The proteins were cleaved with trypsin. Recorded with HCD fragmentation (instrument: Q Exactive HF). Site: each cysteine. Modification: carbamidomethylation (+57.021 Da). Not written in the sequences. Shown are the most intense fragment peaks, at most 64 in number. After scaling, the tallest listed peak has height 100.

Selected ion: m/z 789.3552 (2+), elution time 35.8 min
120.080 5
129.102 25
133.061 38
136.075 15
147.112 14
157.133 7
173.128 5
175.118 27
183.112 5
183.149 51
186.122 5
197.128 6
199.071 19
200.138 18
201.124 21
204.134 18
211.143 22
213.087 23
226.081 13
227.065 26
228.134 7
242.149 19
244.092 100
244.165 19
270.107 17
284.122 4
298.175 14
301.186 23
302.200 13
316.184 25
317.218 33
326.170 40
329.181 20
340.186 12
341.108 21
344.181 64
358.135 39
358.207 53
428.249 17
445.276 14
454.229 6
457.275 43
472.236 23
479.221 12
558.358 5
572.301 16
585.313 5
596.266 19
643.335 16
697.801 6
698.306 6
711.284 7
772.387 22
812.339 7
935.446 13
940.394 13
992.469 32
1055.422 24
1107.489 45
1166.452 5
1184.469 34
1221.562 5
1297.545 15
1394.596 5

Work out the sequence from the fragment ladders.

The precursor's neutral mass is 1576.696 Da, given m/z 789.3552 and charge 2+.

y series | from C-terminus | start H2O + H+ (19.018):
y1 147.112: +128.094 = K
y2 244.165: +97.053 = P
y3 301.186: +57.021 = G
y4 358.207: +57.021 = G
y5 457.275: +99.068 = V
y6 572.301: +115.026 = D
y7 643.335: +71.034 = A
y8 772.387: +129.052 = E
y9 935.446: +163.059 = Y
y10 992.469: +57.023 = G
y11 1107.489: +115.020 = D
From the last y ion to the whole peptide (MH+): 470.21 = residues not identified by this step

b ladder from the N-terminus, baseline proton = 1.007:
b2 244.092: +243.085 = a gap that could be D + Q, or E + N, or G + W
b3 358.135: +114.043 = N

The complement of y 1107.489 lies 113.09 from b 358.135: L/I

Partial sequence: (243.085 Da)NLDGYEADVGGPK. Leu and Ile weigh the same, so both are written L.

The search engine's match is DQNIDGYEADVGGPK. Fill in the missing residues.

- DQ: calculated 243.086, observed 243.085
Whole peptide: calculated 1576.701 Da, measured 1576.696.

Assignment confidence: 0.99
Interpreted peaks: y1-H2O+ at 129.102, Y immonium at 136.075, y1+ at 147.112, b2-H2O+ at 226.081, b2-NH3+ at 227.065, b2+ at 244.092, y2+ at 244.165, y3+ at 301.186, b3-NH3+ at 341.108, b3+ at 358.135, y4+ at 358.207, y5+ at 457.275, y6+ at 572.301, y7+ at 643.335, y8+ at 772.387, y9+ at 935.446, y10+ at 992.469, y11+ at 1107.489